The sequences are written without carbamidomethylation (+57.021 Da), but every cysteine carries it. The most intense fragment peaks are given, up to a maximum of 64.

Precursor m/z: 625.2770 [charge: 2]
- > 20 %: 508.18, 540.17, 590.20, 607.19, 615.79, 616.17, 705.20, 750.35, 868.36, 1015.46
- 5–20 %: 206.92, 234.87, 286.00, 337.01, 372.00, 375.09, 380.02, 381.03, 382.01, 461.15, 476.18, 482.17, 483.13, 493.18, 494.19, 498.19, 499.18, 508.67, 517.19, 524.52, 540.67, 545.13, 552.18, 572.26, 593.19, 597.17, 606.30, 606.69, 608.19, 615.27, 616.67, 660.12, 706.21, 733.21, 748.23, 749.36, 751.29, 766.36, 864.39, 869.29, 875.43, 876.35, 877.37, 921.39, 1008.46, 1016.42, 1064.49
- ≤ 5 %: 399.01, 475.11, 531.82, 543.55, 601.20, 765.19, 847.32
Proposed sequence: YAFYDEGTAGR
Assignment confidence: high
Other contenders: none
Modified residues: none
Chemical formula: C56H76N14O19
Intensity explained: 45%
Bond coverage: 5 of 10
Neutral mass: 1248.539 Da
Ions assigned: y5 (461.15); y6 +E (590.20); y7 +D (705.20); y8 +Y (868.36); y9 +F (1015.46); y9²⁺ (508.18); b2 +YA (234.87); b3 +F (382.01); b4 +Y (545.13); b5 +D (660.12); y3-NH3 (286.00); y6-H2O (572.26); y9-H2O²⁺ (499.18); a2 (206.92); a4 (517.19); prec-H2O²⁺ (616.17); y7+i (706.21); y8+i (869.29); y9+i (1016.42)

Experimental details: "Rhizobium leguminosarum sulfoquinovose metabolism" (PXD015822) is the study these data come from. The sample is from Rhizobium cf. leguminosarum. Conditions of this sample: material: whole cell lysate; treatment: sulfoquinovose. Digestion was done with trypsin. Which instrument and fragmentation? LTQ Orbitrap Elite and CID. Low-resolution MS/MS; allow 0.5 m/z on fragment masses.